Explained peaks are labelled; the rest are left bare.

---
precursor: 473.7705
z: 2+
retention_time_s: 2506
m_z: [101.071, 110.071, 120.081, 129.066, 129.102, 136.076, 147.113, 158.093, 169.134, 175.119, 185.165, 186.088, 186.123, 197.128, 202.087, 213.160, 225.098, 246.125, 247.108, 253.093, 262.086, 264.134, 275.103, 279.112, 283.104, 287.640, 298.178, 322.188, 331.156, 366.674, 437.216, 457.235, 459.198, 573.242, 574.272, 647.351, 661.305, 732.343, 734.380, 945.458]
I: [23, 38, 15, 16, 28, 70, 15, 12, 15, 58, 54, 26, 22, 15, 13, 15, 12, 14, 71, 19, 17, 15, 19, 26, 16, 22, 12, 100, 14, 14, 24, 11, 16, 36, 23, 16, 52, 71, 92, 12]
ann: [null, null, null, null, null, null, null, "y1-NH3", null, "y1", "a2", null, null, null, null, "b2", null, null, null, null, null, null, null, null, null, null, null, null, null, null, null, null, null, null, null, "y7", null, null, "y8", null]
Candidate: VLSGGLSASR
Confidence in the match: fairly high
Lower-ranked matches: n/a
Modifications: none
Precursor mass error: +2.2 ppm
Explained intensity: 21%
Cleavages seen: 3 of 9
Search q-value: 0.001
Source protein: AP-3 complex subunit beta (A0A8R2R759)
Location: 829-838
Measured neutral mass: 945.526 Da
Apparently also in the isolation window: QYGQNVASHDFR, 3+, precursor 474.56. Ions: y2 322.19, y3 437.22, y4 574.27, y5 661.31, y6 732.34, y8 945.46

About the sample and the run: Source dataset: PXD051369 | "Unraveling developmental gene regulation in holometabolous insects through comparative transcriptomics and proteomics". The sample comes from Bombyx mori. Conditions of this sample: material: whole animal; time: egg, freshly laid (white); stage: egg. The protease used was trypsin. Fragmentation was carried out by HCD, with Orbitrap Exploris 480 as the instrument.